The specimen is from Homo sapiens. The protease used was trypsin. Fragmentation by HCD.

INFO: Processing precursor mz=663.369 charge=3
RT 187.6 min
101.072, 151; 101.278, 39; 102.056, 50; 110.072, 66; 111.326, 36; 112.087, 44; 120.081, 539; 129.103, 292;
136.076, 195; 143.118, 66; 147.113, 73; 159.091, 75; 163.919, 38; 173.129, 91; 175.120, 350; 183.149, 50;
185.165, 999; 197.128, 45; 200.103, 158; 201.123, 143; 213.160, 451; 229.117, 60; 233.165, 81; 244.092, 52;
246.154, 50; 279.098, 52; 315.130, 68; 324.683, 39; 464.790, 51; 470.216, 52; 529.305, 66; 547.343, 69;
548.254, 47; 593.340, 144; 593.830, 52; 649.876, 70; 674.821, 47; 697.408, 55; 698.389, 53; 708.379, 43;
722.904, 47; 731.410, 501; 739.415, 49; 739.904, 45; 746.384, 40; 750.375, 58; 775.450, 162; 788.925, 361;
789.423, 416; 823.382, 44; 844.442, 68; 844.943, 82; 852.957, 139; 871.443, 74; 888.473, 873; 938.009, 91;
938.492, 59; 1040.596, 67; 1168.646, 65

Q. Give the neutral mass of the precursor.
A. By the relation M = (m/z − 1.00728) × 3, M is 1987.085 Da.

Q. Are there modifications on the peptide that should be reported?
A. Negative.

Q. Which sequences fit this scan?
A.
1. LVAQDYLQETLGQVVRR: 99%

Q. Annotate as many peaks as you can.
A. {"Q immonium": 101.07, "E immonium": 102.06, "R-NH3 immonium": 112.09, "Y immonium": 136.08, "y1+": 175.12, "a2+": 185.17, "internal AQ": 200.10, "b2+": 213.16, "internal QD": 244.09, "internal DY": 279.10, "internal AQD": 315.13, "y8++": 464.79, "y9++": 529.31, "y10++": 593.34, "y11++": 649.88, "y6-NH3+": 697.41, "y12-NH3++": 722.90, "y12++": 731.41, "y13++": 788.93, "y13++ 13C": 789.42, "y14-NH3++": 844.44, "y14-NH3++ 13C": 844.94, "y14++": 852.96, "y15++": 888.47, "y16++": 938.01, "y9-NH3+": 1040.60, "y10-NH3+": 1168.65}